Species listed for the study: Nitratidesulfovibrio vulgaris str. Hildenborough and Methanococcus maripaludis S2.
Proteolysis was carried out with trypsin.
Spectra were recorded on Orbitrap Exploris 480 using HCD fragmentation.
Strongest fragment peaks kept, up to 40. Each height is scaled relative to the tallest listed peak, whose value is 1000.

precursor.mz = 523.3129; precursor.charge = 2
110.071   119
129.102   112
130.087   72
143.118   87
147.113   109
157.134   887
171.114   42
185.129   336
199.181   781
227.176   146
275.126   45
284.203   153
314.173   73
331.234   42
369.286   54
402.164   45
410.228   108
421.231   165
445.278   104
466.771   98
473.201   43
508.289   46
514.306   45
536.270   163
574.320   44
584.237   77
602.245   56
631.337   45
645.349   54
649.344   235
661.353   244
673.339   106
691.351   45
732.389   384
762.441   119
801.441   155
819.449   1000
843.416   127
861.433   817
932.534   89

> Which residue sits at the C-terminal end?
Lysine, i.e. K.

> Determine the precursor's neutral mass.
1044.611 Da, found by subtracting 1.00728 from the m/z and multiplying the difference by 2.

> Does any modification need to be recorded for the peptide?
No reportable modification.

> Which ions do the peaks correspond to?
y(1)	147.11
y(3)	421.23
y(5)	649.34
y(7)	819.45
y(7)^2+	410.23
y(8)	932.53
y(8)^2+	466.77
b(2)	227.18
y(1)-H2O	129.10
y(1)-NH3	130.09
y(5)-H2O	631.34
y(7)-H2O	801.44
a(2)	199.18
p-H2O^2+	514.31
internal IG-CO	143.12
internal IG	171.11
internal HH	275.13
imm(H)	110.07

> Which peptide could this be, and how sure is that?
#1 LIGIIDHHK - confident, 99%
Apparently also in the isolation window: AIEASENALK [z=2] - b(2) 185.13, b(3) 314.17, y(3) 331.23, y(4) 445.28, y(5) 574.32, y(6) 661.35, y(7) 732.39, y(8) 861.43